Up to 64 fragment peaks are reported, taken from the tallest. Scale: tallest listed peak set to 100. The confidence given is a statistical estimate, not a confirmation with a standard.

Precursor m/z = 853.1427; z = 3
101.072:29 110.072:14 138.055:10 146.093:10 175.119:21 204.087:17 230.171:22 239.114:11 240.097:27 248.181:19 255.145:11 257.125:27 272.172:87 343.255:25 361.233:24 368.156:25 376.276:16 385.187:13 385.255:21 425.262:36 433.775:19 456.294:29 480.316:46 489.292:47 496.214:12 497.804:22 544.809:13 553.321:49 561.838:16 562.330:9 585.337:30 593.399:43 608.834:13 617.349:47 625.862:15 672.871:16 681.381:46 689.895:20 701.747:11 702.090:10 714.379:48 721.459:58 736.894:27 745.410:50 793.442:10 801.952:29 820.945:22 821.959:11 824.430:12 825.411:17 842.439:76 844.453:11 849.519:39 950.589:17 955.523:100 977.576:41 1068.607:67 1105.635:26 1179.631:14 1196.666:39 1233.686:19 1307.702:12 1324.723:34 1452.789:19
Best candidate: (tmt)-IHLQQQQQQQLLQEEALPR
Est. probability: 0.99
Formula: C108[13C]4H186N33[15N]O34 | Mass error: +3.4 ppm | Intensity explained: 81% | Species: Rattus norvegicus | Neutral mass: 2556.406 Da | Stretches of unproven order: none
Marked peaks: 955.523 is y8; 272.172 is y2; 842.439 is y7; 1068.607 is y9; 721.459 is b4; 745.410 is b10²⁺; 553.321 is b7²⁺; 714.379 is y6; 617.349 is b8²⁺; 489.292 is b6²⁺; 681.381 is b9²⁺; 480.316 is b2; 593.399 is b3; 977.576 is b6; 1196.666 is y10; 849.519 is b5; 425.262 is b5²⁺; 1324.723 is y11; 585.337 is y5; 801.952 is b11²⁺; 456.294 is y4; 101.072 is Imm-Q; 257.125 is QQ internal; 736.894 is b10-NH3²⁺; 1105.635 is b7; 343.255 is b1; 361.233 is b4²⁺; 230.171 is whole tag; 175.119 is y1; 385.255 is y3; 1233.686 is b8; 1452.789 is y12; 825.411 is y7-NH3; 672.871 is b9-NH3²⁺; 110.072 is Imm-H; 1179.631 is y10-NH3; 544.809 is b7-NH3²⁺; 385.187 is QQQ internal; 608.834 is b8-NH3²⁺; 1307.702 is y11-NH3; 824.430 is y7-H2O; 255.145 is y2-NH3; 793.442 is b11-NH3²⁺

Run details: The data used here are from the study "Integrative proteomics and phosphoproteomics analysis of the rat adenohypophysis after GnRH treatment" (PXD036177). The origin of the sample is Rattus norvegicus. Recorded for this sample: material: adenohypophysis; multiplexed conditions: negative control and GnRH (gonadorelin) treated. Proteolytic enzyme: trypsin. Acquisition details: instrument Q Exactive HF, fragmentation HCD.